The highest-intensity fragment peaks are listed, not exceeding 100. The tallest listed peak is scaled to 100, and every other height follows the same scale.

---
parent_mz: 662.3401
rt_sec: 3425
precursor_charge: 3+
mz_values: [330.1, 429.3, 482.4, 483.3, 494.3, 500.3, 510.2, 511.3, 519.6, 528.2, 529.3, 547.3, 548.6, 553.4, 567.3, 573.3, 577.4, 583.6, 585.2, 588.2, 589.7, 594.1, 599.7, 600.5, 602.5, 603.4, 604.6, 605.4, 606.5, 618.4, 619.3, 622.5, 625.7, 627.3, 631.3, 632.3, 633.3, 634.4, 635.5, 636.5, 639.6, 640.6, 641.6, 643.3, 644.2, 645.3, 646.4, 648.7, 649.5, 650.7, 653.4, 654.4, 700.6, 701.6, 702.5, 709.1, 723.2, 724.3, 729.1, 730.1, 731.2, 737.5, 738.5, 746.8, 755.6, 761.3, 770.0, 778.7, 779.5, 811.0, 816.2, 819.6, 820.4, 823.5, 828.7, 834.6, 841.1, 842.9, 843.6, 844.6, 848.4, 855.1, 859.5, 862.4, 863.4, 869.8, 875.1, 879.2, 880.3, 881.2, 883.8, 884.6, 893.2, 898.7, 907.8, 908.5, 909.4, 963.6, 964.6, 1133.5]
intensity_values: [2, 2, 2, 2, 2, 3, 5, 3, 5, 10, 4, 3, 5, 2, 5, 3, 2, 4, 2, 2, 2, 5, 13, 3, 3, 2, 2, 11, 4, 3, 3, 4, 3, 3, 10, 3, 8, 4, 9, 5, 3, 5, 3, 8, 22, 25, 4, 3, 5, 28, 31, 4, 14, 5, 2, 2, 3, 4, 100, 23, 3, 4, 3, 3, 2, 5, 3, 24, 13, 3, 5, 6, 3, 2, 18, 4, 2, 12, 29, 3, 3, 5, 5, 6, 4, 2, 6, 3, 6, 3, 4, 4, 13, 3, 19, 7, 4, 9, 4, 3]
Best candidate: SIEPLIAQGLTTQDEVDR - probable, 90%
Mods: none
Formula: C84H141N23O32
Calculated mass: 1984.0113 Da
Mass error: -6.5 ppm
Neutral mass: 1983.998 Da
Peak assignments: b3 at 330.1, y11++ at 631.3, y5 at 633.3, y5 isotope at 634.4, b6-H2O at 635.5, b6 at 653.4, b6 isotope at 654.4, y6 at 761.3, y15++ at 828.7, y7 at 862.4, y7 isotope at 863.4, y16++ at 893.2, y8 at 963.6, y8 isotope at 964.6, y10 at 1133.5

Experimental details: Conditions of this sample: run type: fraction series; organism: Methanosaeta and Candidatus Velamenicoccus archaeovorus (enrichment culture); material: cells; medium: methanogenic medium with limonene as carbon source; fraction: gel slice 02. Digestion: trypsin. Spectra were acquired by CID fragmentation; the instrument was LTQ Orbitrap Velos. Fragment tolerance: 0.5 m/z.